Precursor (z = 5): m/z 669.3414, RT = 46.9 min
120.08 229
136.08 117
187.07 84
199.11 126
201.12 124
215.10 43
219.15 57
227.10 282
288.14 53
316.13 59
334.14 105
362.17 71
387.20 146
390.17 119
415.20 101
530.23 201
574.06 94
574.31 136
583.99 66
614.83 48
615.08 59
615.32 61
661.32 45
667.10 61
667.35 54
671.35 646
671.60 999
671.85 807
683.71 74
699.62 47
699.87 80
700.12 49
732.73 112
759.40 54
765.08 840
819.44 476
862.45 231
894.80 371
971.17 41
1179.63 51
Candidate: EGFVDLPEYPFGLESRVATRWDIQKYAR, probability 0.90
PTMs: none
Elemental formula: C154H228N40O44
Monoisotopic mass: 3341.6833 Da
Precursor mass error: -3.8 ppm
Intensity explained: 51%
Species: Homo sapiens
Precursor neutral mass: 3341.671 Da
Stretches of unproven order: E1-G2, V4-L6, G12-E14, S15-R28
Interpreted peaks: imm(F) 120.08; imm(Y) 136.08; b2 187.07; int PE-CO 199.11; int VD 215.10; int PE 227.10; b3-H2O 316.13; b3 334.14; int FVD 362.17; int PEY 390.17; b4-H2O 415.20; b5-H2O 530.23; y14(3+) 583.99; b6 661.32; y17(3+) 683.71; y18(3+) 732.73; y19(3+) 765.08; y20(3+) 819.44; y21(3+) 862.45; y22(3+) 894.80

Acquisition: The sample derives from Homo sapiens. For digestion, trypsin was used. Fragmentation by HCD.